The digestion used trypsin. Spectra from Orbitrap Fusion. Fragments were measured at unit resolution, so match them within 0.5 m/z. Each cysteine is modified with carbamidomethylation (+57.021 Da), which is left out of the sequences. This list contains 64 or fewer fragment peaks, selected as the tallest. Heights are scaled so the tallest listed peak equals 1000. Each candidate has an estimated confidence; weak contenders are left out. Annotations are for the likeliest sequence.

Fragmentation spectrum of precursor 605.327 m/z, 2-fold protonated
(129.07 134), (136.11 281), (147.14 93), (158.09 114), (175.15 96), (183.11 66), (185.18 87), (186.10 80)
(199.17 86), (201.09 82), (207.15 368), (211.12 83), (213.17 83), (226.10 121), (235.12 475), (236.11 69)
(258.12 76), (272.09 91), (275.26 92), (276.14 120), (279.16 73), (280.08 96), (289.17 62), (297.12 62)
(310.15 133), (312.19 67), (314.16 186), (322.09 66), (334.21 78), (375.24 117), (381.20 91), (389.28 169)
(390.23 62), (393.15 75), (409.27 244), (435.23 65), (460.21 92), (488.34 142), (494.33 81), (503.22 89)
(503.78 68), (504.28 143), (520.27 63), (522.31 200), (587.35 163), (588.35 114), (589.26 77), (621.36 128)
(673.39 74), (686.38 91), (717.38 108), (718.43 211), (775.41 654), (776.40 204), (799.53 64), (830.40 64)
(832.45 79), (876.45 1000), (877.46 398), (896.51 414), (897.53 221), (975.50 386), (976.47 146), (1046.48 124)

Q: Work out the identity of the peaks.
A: 876.45 -> y8, 775.41 -> y7, 235.12 -> b2, 877.46 -> y8 isotope, 975.50 -> y9, 207.15 -> a2, 718.43 -> y6, 776.40 -> y7 isotope, 389.28 -> y3, 587.35 -> b6-H2O or y5-H2O, 976.47 -> y9 isotope, 504.28 -> y4, 488.34 -> y9^2+, 1046.48 -> y10, 158.09 -> y1-NH3, 175.15 -> y1, 334.21 -> b3, 435.23 -> b4, 390.23 -> y3 isotope

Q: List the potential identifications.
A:
  YAVTGLTDTLR, 0.99